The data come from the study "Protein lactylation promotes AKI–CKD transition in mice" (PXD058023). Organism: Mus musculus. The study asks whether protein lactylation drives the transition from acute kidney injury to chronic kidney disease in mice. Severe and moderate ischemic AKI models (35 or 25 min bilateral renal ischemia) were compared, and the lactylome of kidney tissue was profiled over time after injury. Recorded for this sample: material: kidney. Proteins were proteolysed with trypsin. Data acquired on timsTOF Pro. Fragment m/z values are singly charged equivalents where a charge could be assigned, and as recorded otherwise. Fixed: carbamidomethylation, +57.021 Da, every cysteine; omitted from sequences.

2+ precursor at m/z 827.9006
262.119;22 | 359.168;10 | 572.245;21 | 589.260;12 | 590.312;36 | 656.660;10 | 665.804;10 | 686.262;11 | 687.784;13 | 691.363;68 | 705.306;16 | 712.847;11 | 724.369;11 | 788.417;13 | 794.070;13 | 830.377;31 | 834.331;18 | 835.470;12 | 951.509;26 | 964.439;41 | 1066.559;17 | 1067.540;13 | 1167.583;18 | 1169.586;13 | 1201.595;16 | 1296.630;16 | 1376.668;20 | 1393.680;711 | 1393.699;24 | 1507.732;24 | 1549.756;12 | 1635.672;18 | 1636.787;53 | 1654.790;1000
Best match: FNPETDFLTGK[+86.0368]DGK (0.85); else something unlisted (0.15)
Modifications: hydroxyisobutyrylation on K11
Explained intensity: 87%
Bonds covered: 8 of 13
Measured neutral mass: 1653.787 Da
Residues the ladder does not order: F7-L8, G10-K14
Marked peaks:
1654.790: parent
1393.680: y12
691.363: y6
964.439: b8
590.312: y5
951.509: y8
1507.732: y13
262.119: b2
572.245: b5-NH3
1376.668: y12-NH3
834.331: b7-NH3
1167.583: y10
1066.559: y9
1296.630: y11
589.260: b5
359.168: b3